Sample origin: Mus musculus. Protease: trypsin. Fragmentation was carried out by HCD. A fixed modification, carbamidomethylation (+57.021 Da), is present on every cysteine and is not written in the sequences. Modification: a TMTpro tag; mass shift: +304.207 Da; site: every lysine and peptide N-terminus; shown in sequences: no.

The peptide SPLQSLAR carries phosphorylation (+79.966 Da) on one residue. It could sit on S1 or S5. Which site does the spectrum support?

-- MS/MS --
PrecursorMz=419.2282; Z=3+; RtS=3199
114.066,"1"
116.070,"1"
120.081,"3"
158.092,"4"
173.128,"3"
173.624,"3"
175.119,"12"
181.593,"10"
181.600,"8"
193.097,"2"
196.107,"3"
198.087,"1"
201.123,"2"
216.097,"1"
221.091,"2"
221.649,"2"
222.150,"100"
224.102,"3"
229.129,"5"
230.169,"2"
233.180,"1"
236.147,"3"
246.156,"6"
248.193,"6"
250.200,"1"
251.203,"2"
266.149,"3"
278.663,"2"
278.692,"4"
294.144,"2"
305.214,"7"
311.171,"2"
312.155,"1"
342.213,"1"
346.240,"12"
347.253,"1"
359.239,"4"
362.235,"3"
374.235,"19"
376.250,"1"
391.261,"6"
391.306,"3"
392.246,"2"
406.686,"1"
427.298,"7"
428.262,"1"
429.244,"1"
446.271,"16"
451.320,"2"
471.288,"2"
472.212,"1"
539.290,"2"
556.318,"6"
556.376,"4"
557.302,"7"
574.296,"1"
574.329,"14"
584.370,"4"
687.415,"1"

The modification is assigned to S1: S[Phospho]PLQSLAR. The modification must be on S1, not on S5, to fit y4 at 446.271, y5 at 574.329 and y6 at 687.415.

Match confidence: 0.99
Peak annotations:
175.119	y1 +R
246.156	y2 +A
359.239	y3 +L
446.271	y4 +S
574.329	y5 +Q
687.415	y6 +L
472.212	b1 +S[Phospho]
158.092	y1-NH3
229.129	y2-NH3
342.213	y3-NH3
428.262	y4-H2O
429.244	y4-NH3
556.318	y5-H2O
557.302	y5-NH3
278.663	y5-H2O^2
471.288	b2-H3PO4
584.370	b3-H3PO4
305.214	intact tag